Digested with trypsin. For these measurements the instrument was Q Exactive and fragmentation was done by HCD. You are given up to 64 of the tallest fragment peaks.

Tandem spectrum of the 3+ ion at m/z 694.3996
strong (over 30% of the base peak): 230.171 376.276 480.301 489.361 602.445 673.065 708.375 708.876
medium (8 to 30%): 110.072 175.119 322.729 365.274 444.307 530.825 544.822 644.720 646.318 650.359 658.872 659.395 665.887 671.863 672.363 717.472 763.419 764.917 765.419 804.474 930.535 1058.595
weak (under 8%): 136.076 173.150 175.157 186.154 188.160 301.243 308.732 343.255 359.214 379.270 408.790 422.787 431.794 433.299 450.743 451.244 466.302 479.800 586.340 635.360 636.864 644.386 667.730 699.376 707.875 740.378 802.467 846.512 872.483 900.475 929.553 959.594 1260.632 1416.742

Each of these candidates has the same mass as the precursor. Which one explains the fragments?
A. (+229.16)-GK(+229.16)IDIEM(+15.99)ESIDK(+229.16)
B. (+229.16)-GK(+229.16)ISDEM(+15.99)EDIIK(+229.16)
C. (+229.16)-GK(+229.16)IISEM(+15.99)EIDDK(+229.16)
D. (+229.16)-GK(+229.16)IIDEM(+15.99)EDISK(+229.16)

B, which is (+229.16)-GK(+229.16)ISDEM(+15.99)EDIIK(+229.16).

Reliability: near certain
Ions assigned:
b5^2	480.301
tag ion	230.171
y1	376.276
p-64^3	673.065
y2	489.361
y3	602.445
b6^2	544.822
y4	717.472
y7-64	1058.595
b2^2	322.729
b5	959.594
b4^2	422.787
b9^2	740.378
y6-64	929.553
b3^2	379.270
y5	846.512